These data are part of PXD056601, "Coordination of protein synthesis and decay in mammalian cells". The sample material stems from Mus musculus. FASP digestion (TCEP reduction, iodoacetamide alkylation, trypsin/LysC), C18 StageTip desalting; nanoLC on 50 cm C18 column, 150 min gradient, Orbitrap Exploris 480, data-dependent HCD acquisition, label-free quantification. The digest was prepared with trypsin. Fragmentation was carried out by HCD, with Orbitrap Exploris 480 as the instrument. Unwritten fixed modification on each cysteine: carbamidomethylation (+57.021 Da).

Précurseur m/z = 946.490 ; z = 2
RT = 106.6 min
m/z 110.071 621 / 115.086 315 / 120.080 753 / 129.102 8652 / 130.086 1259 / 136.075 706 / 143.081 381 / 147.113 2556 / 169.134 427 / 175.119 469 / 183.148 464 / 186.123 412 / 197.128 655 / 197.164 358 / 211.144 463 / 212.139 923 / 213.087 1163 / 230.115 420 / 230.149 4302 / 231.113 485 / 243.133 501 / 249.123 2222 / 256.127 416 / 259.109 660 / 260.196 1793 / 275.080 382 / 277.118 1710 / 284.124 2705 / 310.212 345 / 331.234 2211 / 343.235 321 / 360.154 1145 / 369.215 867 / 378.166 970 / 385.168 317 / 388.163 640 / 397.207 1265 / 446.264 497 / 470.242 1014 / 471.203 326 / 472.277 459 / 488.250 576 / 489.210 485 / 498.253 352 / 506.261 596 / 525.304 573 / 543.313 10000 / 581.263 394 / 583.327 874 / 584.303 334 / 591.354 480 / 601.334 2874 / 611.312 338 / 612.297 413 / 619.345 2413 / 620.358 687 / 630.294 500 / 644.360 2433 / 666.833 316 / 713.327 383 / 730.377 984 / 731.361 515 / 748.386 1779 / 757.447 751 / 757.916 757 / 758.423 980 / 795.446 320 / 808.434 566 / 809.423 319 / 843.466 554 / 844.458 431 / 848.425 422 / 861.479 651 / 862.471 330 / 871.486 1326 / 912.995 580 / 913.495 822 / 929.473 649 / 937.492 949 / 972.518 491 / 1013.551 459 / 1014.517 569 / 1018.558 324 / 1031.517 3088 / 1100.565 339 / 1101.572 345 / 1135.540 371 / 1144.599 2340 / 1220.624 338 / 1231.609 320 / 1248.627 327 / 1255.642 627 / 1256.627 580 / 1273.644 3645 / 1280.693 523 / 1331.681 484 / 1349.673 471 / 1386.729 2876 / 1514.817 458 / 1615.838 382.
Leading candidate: EFTKLEICNLTPDALK
Conf.: near certain, 99%
Modifications: only the fixed ones
Monoisotopic mass: 1890.9761 Da
Backbone bonds with an ion: 14 of 15
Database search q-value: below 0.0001
Protein: Calpain-1 catalytic subunit (Capn1, O35350)
Residues: 344-359
Taxon: Mus musculus
Marked peaks:
120.08: Imm-F
129.10: y1-H2O
130.09: y1-NH3
147.11: y1
212.14: internal-TK-H2O
213.09: internal-PD
230.15: internal-TK
243.13: internal-LE
249.12: a2
259.11: b2-H2O
260.20: y2
275.08: internal-CN
277.12: b2
284.12: internal-PDA
331.23: y3
343.24: internal-TKL
360.15: b3-H2O
378.17: b3
388.16: internal-ICN
397.21: internal-PDAL
446.26: y4
472.28: internal-TKLE
488.25: b4-H2O
489.21: internal-CNLT
506.26: b4
525.30: y5-H2O
543.31: y5
601.33: b5-H2O
619.35: b5
644.36: y6
666.83: b11-NH3^2+
730.38: b6-H2O
731.36: b6-NH3
748.39: b6
757.45: y7
757.92: y13^2+
758.42: y13^2+ 13C
808.43: y14^2+
843.47: b7-H2O
861.48: b7
871.49: y8
937.49: prec-H2O^2+
1031.52: y9
1135.54: b9
1144.60: y10
1220.62: a10
1231.61: b10-NH3
1248.63: b10
1255.64: y11-H2O
1256.63: y11-NH3
1273.64: y11
1349.67: b11
1386.73: y12
1514.82: y13